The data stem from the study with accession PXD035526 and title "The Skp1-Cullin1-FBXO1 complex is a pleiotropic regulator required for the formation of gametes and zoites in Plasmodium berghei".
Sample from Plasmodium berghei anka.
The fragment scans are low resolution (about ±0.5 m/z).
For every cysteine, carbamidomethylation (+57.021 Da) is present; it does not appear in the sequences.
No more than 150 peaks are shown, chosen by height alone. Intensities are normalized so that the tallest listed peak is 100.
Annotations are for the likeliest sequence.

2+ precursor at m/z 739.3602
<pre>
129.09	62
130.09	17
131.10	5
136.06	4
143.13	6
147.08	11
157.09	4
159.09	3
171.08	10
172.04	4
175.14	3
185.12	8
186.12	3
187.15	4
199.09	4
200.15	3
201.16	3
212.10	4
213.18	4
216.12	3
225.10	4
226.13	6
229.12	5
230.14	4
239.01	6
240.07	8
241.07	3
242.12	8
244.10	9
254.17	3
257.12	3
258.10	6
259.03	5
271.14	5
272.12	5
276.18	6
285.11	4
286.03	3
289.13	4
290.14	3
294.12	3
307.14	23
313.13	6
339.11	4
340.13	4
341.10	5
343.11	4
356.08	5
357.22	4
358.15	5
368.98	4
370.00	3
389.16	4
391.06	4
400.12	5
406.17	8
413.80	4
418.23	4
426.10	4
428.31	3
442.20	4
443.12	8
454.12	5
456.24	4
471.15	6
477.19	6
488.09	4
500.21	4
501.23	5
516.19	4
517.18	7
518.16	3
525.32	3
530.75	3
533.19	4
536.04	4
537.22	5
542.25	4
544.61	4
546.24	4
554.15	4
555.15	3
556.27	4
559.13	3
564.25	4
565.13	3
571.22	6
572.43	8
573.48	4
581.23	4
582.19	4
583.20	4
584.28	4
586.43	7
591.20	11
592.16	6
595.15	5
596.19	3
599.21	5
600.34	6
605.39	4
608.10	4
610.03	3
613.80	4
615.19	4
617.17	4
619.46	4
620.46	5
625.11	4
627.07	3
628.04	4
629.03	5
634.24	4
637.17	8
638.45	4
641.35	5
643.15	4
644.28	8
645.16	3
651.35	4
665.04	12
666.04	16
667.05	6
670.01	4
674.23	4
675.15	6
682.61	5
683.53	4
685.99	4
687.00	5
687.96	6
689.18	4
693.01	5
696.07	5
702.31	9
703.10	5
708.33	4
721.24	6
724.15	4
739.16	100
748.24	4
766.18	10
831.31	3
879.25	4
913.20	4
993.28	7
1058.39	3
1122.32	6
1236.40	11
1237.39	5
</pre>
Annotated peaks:
  147.08 y(1) +K
  307.14 y(2) +C
  406.17 y(3) +V
  477.19 y(4) +A
  637.17 y(5) +C
  766.18 y(6) +E
  879.25 y(7) +I
  993.28 y(8) +N
  1122.32 y(9) +E
  1236.40 y(10) +N
  242.12 b(2) +IK
  356.08 b(3) +N
  599.21 b(5) +EN
  586.43 b(10)²⁺
  129.09 y(1)-H2O
  748.24 y(6)-H2O
  225.10 b(2)-NH3
  339.11 b(3)-NH3
  581.23 b(5)-H2O
  571.22 a(5)
  1237.39 y(10) iso1
Best match: IKNENIECAVCK
Conf.: 0.99
PTMs: only the fixed ones; Molecular formula: C60H104N18O21S2; Precursor mass error: -0.4 ppm; Intensity explained: 23%; Backbone bonds with an ion: 10 of 11; Neutral mass: 1476.706 Da; Order not shown by the fragments: I1-K2